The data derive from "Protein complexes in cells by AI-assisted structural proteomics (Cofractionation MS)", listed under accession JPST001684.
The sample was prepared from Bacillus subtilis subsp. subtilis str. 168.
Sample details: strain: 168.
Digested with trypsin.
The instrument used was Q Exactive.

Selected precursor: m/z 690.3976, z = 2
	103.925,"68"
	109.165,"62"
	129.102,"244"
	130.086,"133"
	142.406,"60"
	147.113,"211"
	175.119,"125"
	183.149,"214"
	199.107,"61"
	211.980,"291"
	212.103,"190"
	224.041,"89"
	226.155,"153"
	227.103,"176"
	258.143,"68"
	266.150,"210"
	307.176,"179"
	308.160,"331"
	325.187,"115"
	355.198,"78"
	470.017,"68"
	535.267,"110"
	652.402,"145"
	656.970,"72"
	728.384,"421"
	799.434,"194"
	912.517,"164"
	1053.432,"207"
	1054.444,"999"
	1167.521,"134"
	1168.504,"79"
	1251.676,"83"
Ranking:
- KPELLAPAGNLEK, 99%
Mods: none | Formula: C62H106N16O19 | Calculated monoisotopic mass: 1378.7820 Da | Precursor mass error: -1.0 ppm | Explained intensity: 32% | Bonds covered: 6 of 12 | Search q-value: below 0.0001
Explained peaks:
728.384 y7
129.102 y1-H2O
147.113 y1
799.434 y8
912.517 y9
226.155 b2
652.402 b6
130.086 y1-NH3
355.198 b3
258.143 y2-H2O